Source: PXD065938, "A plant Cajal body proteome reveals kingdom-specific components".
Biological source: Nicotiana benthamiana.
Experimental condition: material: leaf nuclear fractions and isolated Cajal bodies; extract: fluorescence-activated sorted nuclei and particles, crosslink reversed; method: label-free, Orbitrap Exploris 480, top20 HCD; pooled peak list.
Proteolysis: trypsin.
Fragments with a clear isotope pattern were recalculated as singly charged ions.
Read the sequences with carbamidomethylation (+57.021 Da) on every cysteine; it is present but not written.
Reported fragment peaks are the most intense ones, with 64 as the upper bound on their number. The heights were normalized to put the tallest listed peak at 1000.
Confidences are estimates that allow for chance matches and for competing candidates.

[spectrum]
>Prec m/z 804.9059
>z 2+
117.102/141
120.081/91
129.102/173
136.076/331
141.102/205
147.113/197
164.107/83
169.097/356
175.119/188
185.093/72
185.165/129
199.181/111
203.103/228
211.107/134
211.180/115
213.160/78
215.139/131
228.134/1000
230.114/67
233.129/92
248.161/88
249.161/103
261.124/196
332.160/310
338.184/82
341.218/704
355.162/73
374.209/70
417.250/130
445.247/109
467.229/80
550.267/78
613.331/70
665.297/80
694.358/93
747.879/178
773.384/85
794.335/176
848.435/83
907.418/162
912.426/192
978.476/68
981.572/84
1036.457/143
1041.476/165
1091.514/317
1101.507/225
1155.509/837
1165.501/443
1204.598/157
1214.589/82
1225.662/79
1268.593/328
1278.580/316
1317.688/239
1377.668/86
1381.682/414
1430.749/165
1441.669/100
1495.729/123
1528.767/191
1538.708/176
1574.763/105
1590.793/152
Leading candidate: VQLINEM[Oxidation]ANIEYR [very strong]
Calculated mass: 1607.7977 Da
Precursor neutral mass: 1607.797 Da
Interpreted peaks: 136.08 (immonium Y); 175.12 (y1); 211.11 (b2-NH3); 228.13 (b2); 338.18 (y2); 341.22 (b3); 467.23 (y3); 694.36 (y5); 912.43 (y7); 1041.48 (y8); 1091.51 (y9-CH4SO); 1155.51 (y9); 1204.60 (y10-CH4SO); 1268.59 (y10); 1317.69 (y11-CH4SO); 1381.68 (y11)